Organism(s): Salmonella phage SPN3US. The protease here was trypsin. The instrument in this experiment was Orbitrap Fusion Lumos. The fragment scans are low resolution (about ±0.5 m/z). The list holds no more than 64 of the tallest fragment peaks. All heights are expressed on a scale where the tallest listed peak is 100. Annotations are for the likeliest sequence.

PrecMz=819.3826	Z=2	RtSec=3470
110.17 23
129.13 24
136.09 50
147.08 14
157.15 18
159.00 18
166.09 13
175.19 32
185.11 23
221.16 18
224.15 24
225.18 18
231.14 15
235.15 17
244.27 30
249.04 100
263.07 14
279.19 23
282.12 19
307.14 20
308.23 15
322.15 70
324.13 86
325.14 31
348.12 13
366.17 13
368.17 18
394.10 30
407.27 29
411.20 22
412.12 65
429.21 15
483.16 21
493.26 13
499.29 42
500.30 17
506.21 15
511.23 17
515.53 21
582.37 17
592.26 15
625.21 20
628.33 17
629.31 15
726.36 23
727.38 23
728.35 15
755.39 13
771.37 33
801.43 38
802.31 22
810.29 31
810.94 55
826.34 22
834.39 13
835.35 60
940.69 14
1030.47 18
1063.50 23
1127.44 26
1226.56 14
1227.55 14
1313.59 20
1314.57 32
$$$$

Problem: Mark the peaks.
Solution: 129.13 y1-H2O, 136.09 Imm-Y, 147.08 y1, 221.16 a2, 231.14 b2-H2O, 244.27 y2, 249.04 b2, 394.10 b3-H2O, 407.27 y3, 412.12 b3, 493.26 b4-H2O, 511.23 b4, 625.21 y5, 810.29 p-H2O++, 835.35 y7, 1127.44 y9, 1226.56 y10

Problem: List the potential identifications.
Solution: M[+15.9949]TYVYEPIAM[+15.9949]YPK
Estimated confidence: high
Could also be: nothing close

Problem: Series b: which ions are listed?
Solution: b2, b3 and b4.